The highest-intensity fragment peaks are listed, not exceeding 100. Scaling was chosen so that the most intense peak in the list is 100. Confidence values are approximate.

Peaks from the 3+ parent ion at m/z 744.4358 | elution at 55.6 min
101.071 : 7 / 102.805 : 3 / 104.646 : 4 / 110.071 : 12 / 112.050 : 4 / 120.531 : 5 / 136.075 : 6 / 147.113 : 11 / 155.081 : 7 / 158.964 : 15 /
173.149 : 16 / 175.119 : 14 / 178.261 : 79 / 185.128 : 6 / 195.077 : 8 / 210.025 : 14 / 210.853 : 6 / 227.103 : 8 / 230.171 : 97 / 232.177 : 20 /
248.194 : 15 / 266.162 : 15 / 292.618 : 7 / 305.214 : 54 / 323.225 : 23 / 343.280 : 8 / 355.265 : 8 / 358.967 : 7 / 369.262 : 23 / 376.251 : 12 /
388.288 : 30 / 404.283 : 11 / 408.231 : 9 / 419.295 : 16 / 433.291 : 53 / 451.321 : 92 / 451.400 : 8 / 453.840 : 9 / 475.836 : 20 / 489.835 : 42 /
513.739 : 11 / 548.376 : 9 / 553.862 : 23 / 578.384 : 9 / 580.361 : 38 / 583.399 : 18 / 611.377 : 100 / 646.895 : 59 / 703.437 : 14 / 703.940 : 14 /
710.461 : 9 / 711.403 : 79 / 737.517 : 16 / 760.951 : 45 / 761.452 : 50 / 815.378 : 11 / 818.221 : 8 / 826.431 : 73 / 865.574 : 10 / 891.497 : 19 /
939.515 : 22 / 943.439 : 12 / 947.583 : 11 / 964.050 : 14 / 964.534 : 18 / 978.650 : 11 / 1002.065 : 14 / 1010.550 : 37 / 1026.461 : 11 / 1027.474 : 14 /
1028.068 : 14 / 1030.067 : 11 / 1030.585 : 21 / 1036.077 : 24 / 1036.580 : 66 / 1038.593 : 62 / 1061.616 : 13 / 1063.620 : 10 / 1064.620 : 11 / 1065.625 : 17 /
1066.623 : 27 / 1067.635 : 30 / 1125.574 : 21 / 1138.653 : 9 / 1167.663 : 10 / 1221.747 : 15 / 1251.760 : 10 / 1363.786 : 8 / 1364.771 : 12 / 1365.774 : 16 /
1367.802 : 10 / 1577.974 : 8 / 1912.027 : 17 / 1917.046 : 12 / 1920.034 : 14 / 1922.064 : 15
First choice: (+304.21)-K(+304.21)QIQDAIDMEK(+304.21)
Confidence in the match: 99%
PTMs: a TMTpro tag on the N-terminus, a TMTpro tag on K1 and a TMTpro tag on K11
Chemical formula: C79[13C]21H170N18[15N]6O29S
Precursor mass error: +1.9 ppm
Explained intensity: 43%
Source protein: ATP synthase peripheral stalk subunit b, mitochondrial (Atp5pb, Q9CQQ7)
Residues: 144-154
Taxon: Mus musculus
Observed mass: 2230.286 Da
Peptide ends: one end was not made by the enzyme
Ion assignments: 611.38 b5 2+; 451.32 y1; 711.40 y3; 826.43 y4; 646.90 b6 2+; 305.21 tag ion; 433.29 b2 2+; 761.45 b8 2+ isotope; 760.95 b8 2+; 489.84 b3 2+; 580.36 y2; 1010.55 y6; 369.26 b1 2+; 553.86 b4 2+; 939.52 y5; 1125.57 y7; 737.52 b1; 1221.75 b5; 703.94 b7 2+ isotope; 703.44 b7 2+; 978.65 b3; 865.57 b2; 101.07 Q immonium

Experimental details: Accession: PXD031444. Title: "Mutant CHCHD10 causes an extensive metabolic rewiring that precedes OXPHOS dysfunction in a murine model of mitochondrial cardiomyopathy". Taxonomy: Mus musculus. Recorded for this sample: material: heart. Proteins were digested with trypsin. Mass spectrometer: Orbitrap Fusion Lumos. Fragmentation method: HCD.